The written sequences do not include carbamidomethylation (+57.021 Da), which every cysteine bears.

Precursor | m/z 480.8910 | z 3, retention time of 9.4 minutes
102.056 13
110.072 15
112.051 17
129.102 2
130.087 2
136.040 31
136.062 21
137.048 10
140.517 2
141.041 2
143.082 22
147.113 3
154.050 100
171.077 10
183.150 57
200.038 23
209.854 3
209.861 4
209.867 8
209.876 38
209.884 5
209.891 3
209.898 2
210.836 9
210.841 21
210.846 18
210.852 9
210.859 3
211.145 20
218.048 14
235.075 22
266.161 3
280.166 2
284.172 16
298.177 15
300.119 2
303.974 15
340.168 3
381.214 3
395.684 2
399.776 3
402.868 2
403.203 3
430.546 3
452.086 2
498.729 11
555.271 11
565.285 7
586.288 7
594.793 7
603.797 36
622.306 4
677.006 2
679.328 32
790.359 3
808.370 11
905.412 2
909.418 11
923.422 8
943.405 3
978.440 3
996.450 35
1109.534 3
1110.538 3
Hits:
1. SM[Oxidation]PLSTEGGGSHHK (confidence 99%)
Calculated monoisotopic mass: 1439.6463 Da | Error: +3.4 ppm | Matched intensity: 37% | Precursor neutral mass: 1439.651 Da
Peak annotations: {"immonium E": 102.056, "immonium H": 110.072, "y1-H2O": 129.102, "y1-NH3": 130.087, "y1": 147.113, "b2-CH4SO": 171.077, "b2": 235.075, "y2-H2O": 266.161, "int. PLS-H2O": 280.166, "y2": 284.172, "int. PLS": 298.177, "y7^2+": 340.168, "b4-CH4SO": 381.214, "y8-H2O^2+": 395.684, "y12^3+": 402.868, "y12^3+ isotope": 403.203, "y10^2+": 498.729, "y11^2+": 555.271, "y5": 565.285, "y12-H2O^2+": 594.793, "y12^2+": 603.797, "y6": 622.306, "y7": 679.328, "y8-H2O": 790.359, "y8": 808.370, "y9": 909.418, "y10-H2O": 978.440, "y10": 996.450, "y11": 1109.534, "y11 isotope": 1110.538}

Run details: The sample was sourced from Mus musculus. Conditions of this sample: material: brain hemisphere dissociated cells; genotype: wild type (R6/2 littermate); treatment: UV cross-linked (254 nm); extract: oligo(dT) pull-down of RNA-bound peptides; method: Q Exactive HF, C18 nanoLC, DDA. Proteins were subjected to digestion with trypsin. Fragmentation technique: HCD.